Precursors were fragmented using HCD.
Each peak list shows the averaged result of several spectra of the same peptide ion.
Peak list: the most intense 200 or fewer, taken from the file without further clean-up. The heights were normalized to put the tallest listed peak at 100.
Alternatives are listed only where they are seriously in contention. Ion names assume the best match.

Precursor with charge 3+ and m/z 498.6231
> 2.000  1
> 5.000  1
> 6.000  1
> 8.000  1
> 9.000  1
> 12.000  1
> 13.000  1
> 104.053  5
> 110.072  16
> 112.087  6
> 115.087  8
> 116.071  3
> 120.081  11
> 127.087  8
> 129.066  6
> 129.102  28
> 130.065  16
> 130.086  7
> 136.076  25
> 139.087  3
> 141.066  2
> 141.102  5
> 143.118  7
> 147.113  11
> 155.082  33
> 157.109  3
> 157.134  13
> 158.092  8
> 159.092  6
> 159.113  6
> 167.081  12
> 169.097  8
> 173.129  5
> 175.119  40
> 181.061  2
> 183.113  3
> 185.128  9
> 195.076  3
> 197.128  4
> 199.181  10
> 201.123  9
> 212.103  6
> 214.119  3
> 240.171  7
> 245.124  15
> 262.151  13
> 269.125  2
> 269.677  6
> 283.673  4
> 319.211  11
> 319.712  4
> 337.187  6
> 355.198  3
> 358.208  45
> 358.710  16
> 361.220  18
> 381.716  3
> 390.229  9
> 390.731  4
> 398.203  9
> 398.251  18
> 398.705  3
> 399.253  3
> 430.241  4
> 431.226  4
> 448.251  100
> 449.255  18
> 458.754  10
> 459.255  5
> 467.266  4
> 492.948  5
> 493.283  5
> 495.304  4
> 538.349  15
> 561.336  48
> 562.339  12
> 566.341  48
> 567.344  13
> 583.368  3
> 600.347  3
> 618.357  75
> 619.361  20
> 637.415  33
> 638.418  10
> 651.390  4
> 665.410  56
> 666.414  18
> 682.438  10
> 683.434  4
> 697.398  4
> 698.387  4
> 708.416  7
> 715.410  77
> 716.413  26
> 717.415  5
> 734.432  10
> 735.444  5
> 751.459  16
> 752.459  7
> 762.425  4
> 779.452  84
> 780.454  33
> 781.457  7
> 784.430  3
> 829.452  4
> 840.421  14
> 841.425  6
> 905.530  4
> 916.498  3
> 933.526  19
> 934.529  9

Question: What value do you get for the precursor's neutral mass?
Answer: A neutral mass of 1492.847 Da follows from (m/z − 1.00728) × 3.

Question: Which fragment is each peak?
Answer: 175.119 y1 +R | 262.151 y2 +S | 361.220 y3 +V | 448.251 y4 +S | 561.336 y5 +I | 618.357 y6 +G | 715.410 y7 +P | 358.208 y7 2+ | 829.452 y8 +N | 129.066 b2 +AG | 398.251 b4 +IR | 495.304 b5 +P | 566.341 b6 +A | 283.673 b6 2+ | 665.410 b7 +V | 779.452 b8 +N | 390.229 b8 2+ | 933.526 b10 +PG | 467.266 b10 2+ | 157.109 y1-H2O | 158.092 y1-NH3 | 245.124 y2-NH3 | 430.241 y4-H2O | 431.226 y4-NH3 | 600.347 y6-H2O | 697.398 y7-H2O | 698.387 y7-NH3 | 762.425 b8-NH3 | 381.716 b8-NH3 2+ | 916.498 b10-NH3 | 458.754 b10-NH3 2+ | 538.349 a6 | 637.415 a7 | 751.459 a8 | 905.530 a10 | 492.948 precursor-NH3 3+ | 127.087 internal-PG-CO | 141.102 internal-PA-CO | 155.082 internal-PG | 169.097 internal-PA | 173.129 internal-IS-CO | 183.113 internal-IS-H2O | 201.123 internal-IS | 212.103 internal-NP | 214.119 internal-VN | 269.125 internal-NPG | 355.198 internal-PGIS | 112.087 immonium R-NH3 | 358.710 y7 2+ 13C | 390.731 b8 2+ 13C | 399.253 b4 13C | 449.255 y4 13C | 459.255 b10-NH3 2+ 13C | 493.283 precursor-NH3 3+ 13C | 562.339 y5 13C | 567.344 b6 13C | 619.361 y6 13C | 638.418 a7 13C | 666.414 b7 13C | 716.413 y7 13C | 717.415 y7 13C2 | 752.459 a8 13C | 780.454 b8 13C | 781.457 b8 13C2 | 934.529 b10 13C

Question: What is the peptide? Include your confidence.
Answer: {"AGIRPAVNPGISVSR": "confident, 99%"}

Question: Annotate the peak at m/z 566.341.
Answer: What appears at m/z 566.341 is b6, namely the first 6 residues (AGIRPA), charge 1+.